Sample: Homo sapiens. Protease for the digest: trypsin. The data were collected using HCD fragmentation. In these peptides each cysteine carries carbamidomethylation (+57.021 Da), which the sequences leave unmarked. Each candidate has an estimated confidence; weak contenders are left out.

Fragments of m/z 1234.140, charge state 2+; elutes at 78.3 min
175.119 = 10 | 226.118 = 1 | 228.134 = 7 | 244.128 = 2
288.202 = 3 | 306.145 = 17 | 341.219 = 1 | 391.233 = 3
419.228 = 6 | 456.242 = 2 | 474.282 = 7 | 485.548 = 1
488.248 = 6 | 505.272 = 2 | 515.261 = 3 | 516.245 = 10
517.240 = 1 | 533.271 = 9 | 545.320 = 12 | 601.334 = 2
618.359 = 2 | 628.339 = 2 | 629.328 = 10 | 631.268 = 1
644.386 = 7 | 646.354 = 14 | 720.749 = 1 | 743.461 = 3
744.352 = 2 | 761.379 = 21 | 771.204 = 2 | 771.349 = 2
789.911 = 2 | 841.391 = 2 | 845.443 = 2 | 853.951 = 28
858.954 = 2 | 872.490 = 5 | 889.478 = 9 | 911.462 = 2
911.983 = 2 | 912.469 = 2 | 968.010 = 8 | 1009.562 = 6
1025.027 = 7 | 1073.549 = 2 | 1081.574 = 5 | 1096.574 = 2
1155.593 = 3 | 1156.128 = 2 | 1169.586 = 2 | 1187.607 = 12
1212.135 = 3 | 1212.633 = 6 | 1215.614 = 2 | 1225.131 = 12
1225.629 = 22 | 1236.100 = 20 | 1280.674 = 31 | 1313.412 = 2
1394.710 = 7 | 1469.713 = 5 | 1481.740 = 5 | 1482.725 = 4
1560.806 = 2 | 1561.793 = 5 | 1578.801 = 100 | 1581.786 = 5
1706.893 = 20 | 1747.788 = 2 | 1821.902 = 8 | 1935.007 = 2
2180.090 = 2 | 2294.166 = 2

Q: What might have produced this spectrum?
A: TGFINLDKPSNPSSHEVVAWIR
Probability correct: 0.99

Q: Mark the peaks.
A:
  175.119 y(1)
  228.134 int. IN
  244.128 int. DK
  288.202 y(2)
  306.145 b(3)
  341.219 int. INL
  391.233 a(4)
  419.228 b(4)
  456.242 int. INLD
  474.282 y(3)
  515.261 b(5)-H2O
  516.245 b(5)-NH3
  533.271 b(5)
  545.320 y(4)
  618.359 a(6)
  628.339 b(6)-H2O
  629.328 b(6)-NH3
  644.386 y(5)
  646.354 b(6)
  743.461 y(6)
  744.352 b(7)-NH3
  761.379 b(7)
  789.911 y(14)++
  845.443 y(15)-NH3++
  853.951 y(15)++
  872.490 y(7)
  889.478 b(8)
  911.462 y(16)++
  968.010 y(17)++
  1009.562 y(8)
  1025.027 y(18)++
  1073.549 b(10)
  1081.574 y(19)++
  1096.574 y(9)
  1169.586 b(11)-H2O
  1187.607 b(11)
  1225.131 prec-H2O++
  1225.629 prec-NH3++
  1280.674 y(11)
  1394.710 y(12)
  1481.740 y(13)
  1560.806 y(14)-H2O
  1561.793 y(14)-NH3
  1578.801 y(14)
  1706.893 y(15)
  1821.902 y(16)
  1935.007 y(17)
  2180.090 b(20)

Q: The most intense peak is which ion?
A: The m/z 1578.801 peak is y(14), meaning the last 14 residues (PSNPSSHEVVAWIR), charge 1+.

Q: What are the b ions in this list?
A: b3, b4, b5, b6, b7, b8, b10, b11 and b20.